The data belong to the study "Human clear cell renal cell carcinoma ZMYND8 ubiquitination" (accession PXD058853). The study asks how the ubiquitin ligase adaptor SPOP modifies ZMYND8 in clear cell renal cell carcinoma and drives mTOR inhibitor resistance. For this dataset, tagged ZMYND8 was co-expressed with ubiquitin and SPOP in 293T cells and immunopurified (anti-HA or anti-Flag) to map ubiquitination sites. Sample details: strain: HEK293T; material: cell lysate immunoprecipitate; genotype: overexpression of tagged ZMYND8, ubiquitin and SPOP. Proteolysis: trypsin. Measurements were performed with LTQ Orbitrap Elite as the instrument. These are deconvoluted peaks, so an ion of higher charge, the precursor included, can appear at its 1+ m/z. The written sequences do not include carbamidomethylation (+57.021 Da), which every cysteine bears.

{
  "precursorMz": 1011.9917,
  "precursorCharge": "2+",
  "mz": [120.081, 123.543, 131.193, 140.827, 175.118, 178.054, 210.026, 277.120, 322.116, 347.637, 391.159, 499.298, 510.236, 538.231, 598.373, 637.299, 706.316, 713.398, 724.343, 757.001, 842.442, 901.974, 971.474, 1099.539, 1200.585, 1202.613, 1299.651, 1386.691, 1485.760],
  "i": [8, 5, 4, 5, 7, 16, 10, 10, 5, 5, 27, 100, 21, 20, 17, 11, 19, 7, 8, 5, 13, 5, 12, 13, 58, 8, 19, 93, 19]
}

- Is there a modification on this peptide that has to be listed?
  No, nothing to report.

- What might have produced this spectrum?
  FENFVSVTQEEDVPQVR
Estimated probability: 99%
Alternatives: none

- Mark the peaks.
  120.081 (imm F), 175.118 (y(1)), 277.120 (b(2)), 391.159 (b(3)), 499.298 (y(4)), 510.236 (a(4)), 538.231 (b(4)), 598.373 (y(5)), 637.299 (b(5)), 706.316 (b(6)-18), 713.398 (y(6)), 724.343 (b(6)), 842.442 (y(7)), 971.474 (y(8)), 1099.539 (y(9)), 1200.585 (y(10)), 1299.651 (y(11)), 1386.691 (y(12)), 1485.760 (y(13))

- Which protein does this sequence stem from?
  Nuclear cap-binding protein subunit 1 (NCBP1, Q09161), residues 149 to 165.

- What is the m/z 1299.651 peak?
  The ion y(11) accounts for m/z 1299.651: the last 11 residues (VTQEEDVPQVR), charge 1+.

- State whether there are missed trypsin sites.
  No missed sites.

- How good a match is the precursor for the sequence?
  Theoretical m/z 1011.9920; mass error -0.3 ppm.